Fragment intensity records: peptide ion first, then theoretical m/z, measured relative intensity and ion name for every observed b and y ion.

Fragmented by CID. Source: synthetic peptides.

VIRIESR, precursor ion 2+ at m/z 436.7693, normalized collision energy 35
175.12 7 y1
213.16 3 b2
262.15 93 y2
306.20 1 b5²⁺
330.69 4 y5²⁺
349.71 1 b6²⁺
369.26 9 b3
387.24 3 y6²⁺
391.19 6 y3
482.34 4 b4
504.28 11 y4
611.39 100 b5
660.38 1 y5
698.42 7 b6
773.46 1 y6

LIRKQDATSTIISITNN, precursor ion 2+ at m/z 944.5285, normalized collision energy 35
348.15 4 y3
383.28 6 b3
461.24 2 y4
507.29 2 b9²⁺
511.37 6 b4
548.27 5 y5
557.81 9 b10²⁺
614.36 4 b11²⁺
639.43 9 b5
661.35 7 y6
670.90 15 b12²⁺
714.41 8 b13²⁺
753.39 3 y14²⁺
754.46 27 b6
770.96 15 b14²⁺
774.44 3 y7
821.48 18 b15²⁺
825.49 10 b7
831.44 47 y15²⁺
875.48 2 y8
926.54 100 b8
962.52 1 y9
1013.57 6 b9
1063.56 1 y10
1114.62 7 b10
1134.60 4 y11
1227.71 29 b11
1249.63 2 y12
1340.79 49 b12
1377.69 1 y13
1427.82 5 b13
1505.78 2 y14
1540.91 16 b14
1641.95 1 b15
1661.88 1 y15

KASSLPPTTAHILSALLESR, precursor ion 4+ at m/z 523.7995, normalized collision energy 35
175.12 2 y1
196.10 1 y3²⁺
200.14 1 b2
244.15 2 b5²⁺
252.64 20 y4²⁺
262.15 17 y2
287.17 1 b3
292.67 5 b6²⁺
309.18 13 y5²⁺
341.20 4 b7²⁺
344.70 2 y6²⁺
364.53 1 b11³⁺
374.20 4 b4
380.22 1 y10³⁺
388.22 4 y7²⁺
391.19 74 y3
402.23 1 b12³⁺
403.90 1 y11³⁺
437.59 2 y12³⁺
442.25 2 b9²⁺
444.76 2 y8²⁺
471.27 3 y13³⁺
487.29 39 b5
492.61 5 b15³⁺
501.30 7 y9²⁺
503.62 5 y14³⁺
504.28 76 y4
530.31 20 b16³⁺
535.97 31 y15³⁺
546.30 2 b11²⁺
573.66 2 y16³⁺
584.34 2 b6
602.68 3 y17³⁺
602.84 3 b12²⁺
605.35 12 y11²⁺
611.02 9 b18³⁺
617.36 11 y5
631.69 6 y18³⁺
640.03 4 b19³⁺
655.88 9 y12²⁺
659.38 8 b13²⁺
681.39 1 b7
688.40 3 y6
702.90 3 b14²⁺
706.40 6 y13²⁺
738.41 50 b15²⁺
754.93 17 y14²⁺
775.43 8 y7
782.44 1 b8
794.96 100 b16²⁺
803.45 4 y15²⁺
851.50 7 b17²⁺
883.49 1 b9
888.51 1 y8
947.03 1 y18²⁺
954.53 1 b10
959.54 1 b19²⁺
1209.69 1 y11
1310.74 1 y12